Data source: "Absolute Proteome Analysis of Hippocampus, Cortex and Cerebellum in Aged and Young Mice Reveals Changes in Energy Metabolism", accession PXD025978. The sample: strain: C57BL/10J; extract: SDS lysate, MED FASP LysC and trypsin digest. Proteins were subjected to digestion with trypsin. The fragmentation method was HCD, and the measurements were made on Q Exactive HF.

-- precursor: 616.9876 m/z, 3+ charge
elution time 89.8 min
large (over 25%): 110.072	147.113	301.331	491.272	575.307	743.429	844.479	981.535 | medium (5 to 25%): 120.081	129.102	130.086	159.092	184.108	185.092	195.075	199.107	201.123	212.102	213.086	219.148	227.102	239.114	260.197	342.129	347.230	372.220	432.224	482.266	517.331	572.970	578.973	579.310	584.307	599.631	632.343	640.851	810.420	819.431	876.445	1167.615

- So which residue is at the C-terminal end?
  Lysine, symbol K.

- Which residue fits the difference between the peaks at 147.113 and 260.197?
  The interval measures 113.084 and matches leucine or isoleucine (L/I), residue mass 113.084.

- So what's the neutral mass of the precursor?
  Mass (neutral) 1847.941 Da, computed as (m/z − 1.00728) × 3.

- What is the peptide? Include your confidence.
  1. NPEDLIWHTPEGISIK: 0.99

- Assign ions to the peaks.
  Imm-H 110.072
y1-H2O 129.102
y1-NH3 130.086
y1 147.113
Imm-W 159.092
a2 184.108
b2-NH3 195.075
TP internal 199.107
IS internal 201.123
b2 212.102
PE internal 227.102
HT internal 239.114
y2 260.197
PED internal 342.129
y3 347.230
y7²⁺ 372.220
y9-H2O²⁺ 482.266
y9²⁺ 491.272
y5 517.331
y10-H2O²⁺ 575.307
y15³⁺ 578.973
y15³⁺ isotope 579.310
y10²⁺ 584.307
y11-NH3²⁺ 632.343
y11²⁺ 640.851
y7 743.429
y14-H2O²⁺ 810.420
y14²⁺ 819.431
y8 844.479
y9 981.535
y10 1167.615